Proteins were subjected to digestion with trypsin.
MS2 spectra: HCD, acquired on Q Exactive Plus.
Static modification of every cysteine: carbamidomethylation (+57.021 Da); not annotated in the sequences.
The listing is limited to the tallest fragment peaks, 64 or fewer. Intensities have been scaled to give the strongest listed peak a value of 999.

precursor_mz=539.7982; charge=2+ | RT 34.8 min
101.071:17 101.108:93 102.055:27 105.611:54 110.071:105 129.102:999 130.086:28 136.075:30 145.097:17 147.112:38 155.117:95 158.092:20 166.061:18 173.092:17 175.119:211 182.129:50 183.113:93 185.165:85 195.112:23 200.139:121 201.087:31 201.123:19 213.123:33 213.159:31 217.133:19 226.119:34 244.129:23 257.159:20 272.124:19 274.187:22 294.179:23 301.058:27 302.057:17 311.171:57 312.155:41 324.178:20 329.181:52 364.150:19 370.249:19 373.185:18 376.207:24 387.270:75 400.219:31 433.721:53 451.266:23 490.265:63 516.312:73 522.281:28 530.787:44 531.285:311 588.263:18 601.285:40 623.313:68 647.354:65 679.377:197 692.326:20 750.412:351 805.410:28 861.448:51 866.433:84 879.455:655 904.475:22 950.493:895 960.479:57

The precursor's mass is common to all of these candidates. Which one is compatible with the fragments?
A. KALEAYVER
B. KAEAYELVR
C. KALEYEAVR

Answer: B
The b and y ions that match come to 6 for A, 14 for B and 7 for C.

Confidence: 99%
Assignments: {"y8": 950.49, "y7": 879.46, "y6": 750.41, "parent-NH3^2": 531.29, "y1": 175.12, "y5": 679.38, "b2": 200.14, "b2-NH3": 183.11, "a1": 101.11, "int(LV-CO)": 185.17, "y3": 387.27, "y4": 516.31, "b3-H2O": 311.17, "b3": 329.18, "y7-H2O": 861.45, "b2-H2O": 182.13, "parent-H2O^2": 530.79, "b3-NH3": 312.16, "int(LV)": 213.16, "int(AE)": 201.09, "b4": 400.22, "imm. Y": 136.08, "b7": 805.41, "imm. E": 102.06, "y2": 274.19, "b8": 904.48, "y1-NH3": 158.09, "y2-NH3": 257.16, "b6": 692.33, "int(EAY)": 364.15, "int(AEA)": 272.12, "int(AE-CO)": 173.09}